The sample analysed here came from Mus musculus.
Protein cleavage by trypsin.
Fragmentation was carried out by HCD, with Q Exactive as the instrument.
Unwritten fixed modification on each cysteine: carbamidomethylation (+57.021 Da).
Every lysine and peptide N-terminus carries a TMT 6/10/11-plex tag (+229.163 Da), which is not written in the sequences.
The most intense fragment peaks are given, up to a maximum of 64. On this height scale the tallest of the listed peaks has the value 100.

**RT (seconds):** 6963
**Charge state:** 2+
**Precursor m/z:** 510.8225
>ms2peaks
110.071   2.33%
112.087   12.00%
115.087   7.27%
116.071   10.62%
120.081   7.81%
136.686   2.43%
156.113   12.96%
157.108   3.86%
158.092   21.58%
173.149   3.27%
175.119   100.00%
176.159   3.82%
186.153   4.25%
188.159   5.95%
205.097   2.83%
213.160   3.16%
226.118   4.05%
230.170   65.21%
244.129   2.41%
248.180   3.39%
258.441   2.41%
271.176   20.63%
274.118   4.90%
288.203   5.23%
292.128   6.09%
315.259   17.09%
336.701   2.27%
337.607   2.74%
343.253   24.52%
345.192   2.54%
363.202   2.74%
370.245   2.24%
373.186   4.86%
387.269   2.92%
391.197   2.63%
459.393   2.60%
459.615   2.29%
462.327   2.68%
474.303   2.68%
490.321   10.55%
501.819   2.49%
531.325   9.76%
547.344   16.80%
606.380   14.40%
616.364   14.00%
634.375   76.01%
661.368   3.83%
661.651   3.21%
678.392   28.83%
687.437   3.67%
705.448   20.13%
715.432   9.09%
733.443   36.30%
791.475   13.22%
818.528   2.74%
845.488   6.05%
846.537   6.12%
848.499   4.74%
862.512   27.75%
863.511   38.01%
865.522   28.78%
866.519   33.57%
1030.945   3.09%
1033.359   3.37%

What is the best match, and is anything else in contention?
{"LFGSVLR": 0.99}

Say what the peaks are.
y1 175.119 | b4 634.375 | cleaved tag 230.170 | b5 733.443 | y6 678.392 | b1 343.253 | y1-17 158.092 | y2-17 271.176 | a5 705.448 | a1 315.259 | b3 547.344 | a4 606.380 | b4-18 616.364 | imm R-17 112.087 | b2 490.321 | y5 531.325 | b5-18 715.432 | imm F 120.081 | internal FGS 292.128 | y2 288.203 | internal FGS-18 274.118 | internal GSV-18 226.118 | y1-18 157.108 | y6-17 661.368 | internal VL 213.160 | y3 387.269 | internal FG 205.097 | y4 474.303 | a2 462.327 | internal FGSV 391.197 | precursor-18^2 501.819 | internal GSV 244.129 | y3-17 370.245

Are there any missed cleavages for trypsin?
No.

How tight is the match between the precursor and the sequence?
Calculated m/z: 510.8238; error: -2.6 ppm.

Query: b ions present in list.
b1, b2, b3, b4 and b5.